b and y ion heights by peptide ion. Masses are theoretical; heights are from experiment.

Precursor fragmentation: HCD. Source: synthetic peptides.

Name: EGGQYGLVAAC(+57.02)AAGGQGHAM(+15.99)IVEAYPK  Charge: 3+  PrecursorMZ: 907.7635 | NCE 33
    147.113(15%) [y1]
    187.071(5%) [b2]
    244.093(4%) [b3]
    244.166(100%) [y2]
    372.151(13%) [b4]
    407.229(22%) [y3]
    478.266(12%) [y4]
    535.215(6%) [b5]
    592.236(3%) [b6]
    607.309(11%) [y5]
    705.320(5%) [b7]
    706.377(8%) [y6]
    708.851(3%) [y13^2]
    737.361(7%) [y14^2]
    772.880(5%) [y15^2]
    804.389(2%) [b8]
    808.398(7%) [y16^2]
    819.461(3%) [y7]
    966.496(4%) [y8]
    1037.534(7%) [y9]
    1094.038(5%) [y22^2]
    1174.593(4%) [y10]
    1231.614(9%) [y11]
    1288.089(2%) [b26^2]
    1305.589(2%) [b14]
    1359.673(2%) [y12]
    1416.694(4%) [y13]
    1473.715(11%) [y14]

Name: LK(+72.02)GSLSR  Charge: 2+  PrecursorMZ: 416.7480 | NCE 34
    175.119(20%) [y1]
    262.151(3%) [y2]
    314.207(4%) [b2]
    360.206(6%) [y6^2]
    371.229(1%) [b3]
    375.235(3%) [y3]
    458.261(1%) [b4]
    462.267(7%) [y4]
    519.289(100%) [y5]
    719.405(42%) [y6]

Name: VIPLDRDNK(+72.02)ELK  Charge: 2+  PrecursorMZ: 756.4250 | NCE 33
    147.113(17%) [y1]
    213.160(8%) [b2]
    260.197(14%) [y2]
    389.239(2%) [y3]
    487.767(4%) [y7^2]
    589.356(2%) [y4]
    650.349(100%) [y10^2]
    703.398(2%) [y5]
    706.891(13%) [y11^2]
    809.452(2%) [b7]
    974.527(5%) [y7]
    1089.553(4%) [y8]
    1202.638(4%) [y9]
    1252.653(17%) [b10]
    1299.690(65%) [y10]
    1365.737(6%) [b11]